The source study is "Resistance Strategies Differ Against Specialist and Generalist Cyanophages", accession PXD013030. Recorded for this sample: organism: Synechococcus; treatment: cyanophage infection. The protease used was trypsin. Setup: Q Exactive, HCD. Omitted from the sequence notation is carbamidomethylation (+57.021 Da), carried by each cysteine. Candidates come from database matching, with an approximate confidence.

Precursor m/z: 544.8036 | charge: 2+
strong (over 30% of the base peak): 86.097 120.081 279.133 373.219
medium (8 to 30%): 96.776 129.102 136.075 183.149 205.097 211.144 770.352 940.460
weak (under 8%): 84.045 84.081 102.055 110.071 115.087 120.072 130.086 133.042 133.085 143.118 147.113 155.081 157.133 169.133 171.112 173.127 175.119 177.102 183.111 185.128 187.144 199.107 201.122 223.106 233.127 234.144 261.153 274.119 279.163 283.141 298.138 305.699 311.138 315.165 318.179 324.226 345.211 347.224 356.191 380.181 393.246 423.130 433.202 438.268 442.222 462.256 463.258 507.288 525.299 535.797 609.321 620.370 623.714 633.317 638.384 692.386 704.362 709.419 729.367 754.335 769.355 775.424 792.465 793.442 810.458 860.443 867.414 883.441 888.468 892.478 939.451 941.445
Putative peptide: PLLNSLATPY
Conf.: 0.99
Error: +1.2 ppm
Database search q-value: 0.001
Peptide ends: one end was not made by the enzyme
Order not shown by the fragments: P1-L2, P9-Y10
Ion assignments:
* 86.097 = immonium L/I
* 136.075 = immonium Y
* 157.133 = internal LA-28
* 171.112 = internal TP-28
* 173.127 = internal SL-28
* 183.111 = internal SL-18
* 183.149 = a2
* 185.128 = internal LA
* 199.107 = internal TP
* 201.122 = internal SL
* 211.144 = b2
* 279.133 = y2
* 315.165 = internal LNS
* 324.226 = b3
* 380.181 = y3
* 433.202 = y4-18
* 438.268 = b4
* 507.288 = b5-18
* 525.299 = b5
* 535.797 = prec-18^2
* 620.370 = b6-18
* 633.317 = y6-18
* 638.384 = b6
* 692.386 = b7-17
* 709.419 = b7
* 792.465 = b8-18
* 793.442 = b8-17
* 810.458 = b8
* 860.443 = y8-18